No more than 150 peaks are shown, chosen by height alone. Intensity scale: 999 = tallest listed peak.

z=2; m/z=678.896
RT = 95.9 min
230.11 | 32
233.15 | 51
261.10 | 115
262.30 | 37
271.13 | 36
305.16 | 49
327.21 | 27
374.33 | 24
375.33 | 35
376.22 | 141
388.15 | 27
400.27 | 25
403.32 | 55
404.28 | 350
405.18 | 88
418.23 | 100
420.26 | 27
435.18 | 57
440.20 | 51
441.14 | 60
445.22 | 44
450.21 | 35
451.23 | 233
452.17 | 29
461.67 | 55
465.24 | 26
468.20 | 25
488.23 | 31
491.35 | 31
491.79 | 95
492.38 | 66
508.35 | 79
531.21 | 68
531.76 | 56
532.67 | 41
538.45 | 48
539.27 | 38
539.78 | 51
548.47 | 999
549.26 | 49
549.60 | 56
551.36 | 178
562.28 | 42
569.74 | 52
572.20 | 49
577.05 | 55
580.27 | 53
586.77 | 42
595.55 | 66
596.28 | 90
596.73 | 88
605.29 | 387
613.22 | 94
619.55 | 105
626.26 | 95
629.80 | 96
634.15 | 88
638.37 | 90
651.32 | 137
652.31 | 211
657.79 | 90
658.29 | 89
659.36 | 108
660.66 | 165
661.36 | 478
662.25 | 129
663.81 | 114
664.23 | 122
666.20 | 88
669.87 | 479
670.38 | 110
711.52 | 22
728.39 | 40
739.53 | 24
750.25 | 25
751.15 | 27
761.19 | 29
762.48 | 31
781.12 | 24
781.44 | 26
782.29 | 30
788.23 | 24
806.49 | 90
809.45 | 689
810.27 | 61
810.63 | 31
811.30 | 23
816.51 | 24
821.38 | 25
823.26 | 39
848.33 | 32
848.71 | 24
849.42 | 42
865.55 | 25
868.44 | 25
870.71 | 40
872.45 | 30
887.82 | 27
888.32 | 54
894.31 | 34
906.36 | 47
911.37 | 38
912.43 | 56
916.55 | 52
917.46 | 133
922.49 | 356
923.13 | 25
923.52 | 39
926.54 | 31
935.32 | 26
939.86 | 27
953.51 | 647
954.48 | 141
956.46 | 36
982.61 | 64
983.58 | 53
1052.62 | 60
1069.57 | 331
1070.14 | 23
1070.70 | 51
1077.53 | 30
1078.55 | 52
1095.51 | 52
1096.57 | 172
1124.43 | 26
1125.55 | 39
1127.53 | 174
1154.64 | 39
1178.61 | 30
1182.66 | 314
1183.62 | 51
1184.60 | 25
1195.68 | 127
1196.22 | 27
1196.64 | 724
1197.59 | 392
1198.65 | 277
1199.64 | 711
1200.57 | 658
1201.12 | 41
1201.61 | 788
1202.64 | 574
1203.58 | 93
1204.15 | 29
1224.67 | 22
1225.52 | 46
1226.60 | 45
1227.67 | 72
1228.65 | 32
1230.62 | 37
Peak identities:
435.18,y3
548.47,y4
806.49,y6
953.51,y7
404.28,b1
551.36,b2
809.45,b4
922.49,b5
1069.57,b6
1182.66,b7
271.13,y2-NH3
418.23,y3-NH3
659.36,y5-H2O
376.22,a1
652.31,a3
669.87,p-H2O++
405.18,b1 iso1
810.27,b4 iso1
954.48,y7 iso1
1183.62,b7 iso1
Sequences that fit:
1) (+304.21)-VFEEIFIR	0.99
PTMs: a TMTpro tag on the N-terminus
Molecular formula: C59[13C]7H102N12[15N]2O16
Calculated mass: 1355.7774 Da
Intensity explained: 32%
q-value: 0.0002
Measured neutral mass: 1355.777 Da

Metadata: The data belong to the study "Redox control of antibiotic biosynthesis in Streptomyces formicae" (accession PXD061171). The analysed material came from Streptomyces formicae. The sample: material: whole-cell biomass; medium: SFM agar; time: 5 days growth. Protein cleavage by trypsin. Acquisition: CID on Orbitrap Eclipse. Low-resolution MS/MS; allow 0.5 m/z on fragment masses.